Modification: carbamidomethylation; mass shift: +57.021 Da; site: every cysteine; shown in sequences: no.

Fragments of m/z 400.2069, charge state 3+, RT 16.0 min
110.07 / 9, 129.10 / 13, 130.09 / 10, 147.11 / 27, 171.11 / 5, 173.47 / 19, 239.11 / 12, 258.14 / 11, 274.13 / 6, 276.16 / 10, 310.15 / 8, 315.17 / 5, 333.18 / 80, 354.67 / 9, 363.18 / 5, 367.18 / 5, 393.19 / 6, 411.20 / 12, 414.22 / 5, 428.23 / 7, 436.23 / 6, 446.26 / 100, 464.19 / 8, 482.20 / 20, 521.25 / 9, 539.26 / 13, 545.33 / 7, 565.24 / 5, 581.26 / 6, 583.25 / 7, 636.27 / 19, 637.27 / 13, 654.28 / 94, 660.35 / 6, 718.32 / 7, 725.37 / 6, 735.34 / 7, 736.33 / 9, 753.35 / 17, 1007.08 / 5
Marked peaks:
- H immonium, 110.07
- y1-H2O, 129.10
- y1-NH3, 130.09
- y1, 147.11
- internal LG, 171.11
- internal TH, 239.11
- y2-H2O, 258.14
- y2, 276.16
- b3, 310.15
- y3-H2O, 315.17
- y3, 333.18
- internal HTQ, 367.18
- b4-H2O, 393.19
- b4, 411.20
- y8-H2O^2+, 436.23
- y4, 446.26
- internal HTQD, 482.20
- b5-H2O, 521.25
- b5, 539.26
- y5, 545.33
- b6-H2O, 636.27
- b6, 654.28
- y6, 660.35
- b7-H2O, 735.34
- b7-NH3, 736.33
- b7, 753.35
Potential peptides:
  ATHTQDVLGEK (99%)
Modified residues: none
Calculated monoisotopic mass: 1197.5990 Da
Intensity explained: 83%
Bonds covered: 8 of 10
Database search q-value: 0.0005
Taxon: Schizosaccharomyces japonicus

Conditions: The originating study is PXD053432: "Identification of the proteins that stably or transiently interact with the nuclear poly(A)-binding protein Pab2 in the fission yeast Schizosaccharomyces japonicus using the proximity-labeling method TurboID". The sample was prepared from Schizosaccharomyces japonicus. The study asks which proteins stably or transiently associate with the nuclear poly(A)-binding protein Pab2 in fission yeast Schizosaccharomyces japonicus, as part of work on Pab2's role in centromeric heterochromatin. Biotinylated proteins from a strain expressing Pab2-TurboID were compared with those from the untagged parental strain. Cells lysed in RIPA buffer; biotinylated proteins captured on streptavidin beads, trypsin-digested, desalted on SOLAµ plates; label-free nanoLC-MS/MS (Easy-nLC 1200, 60-min C18 gradient) on Orbitrap Fusion; MaxQuant search. Experimental condition: material: vegetative cells; genotype: parental strain (untagged); treatment: no bait (parental control); extract: streptavidin enrichment of biotinylated proteins. The protease used was trypsin. Spectra were recorded on Orbitrap Fusion using HCD fragmentation.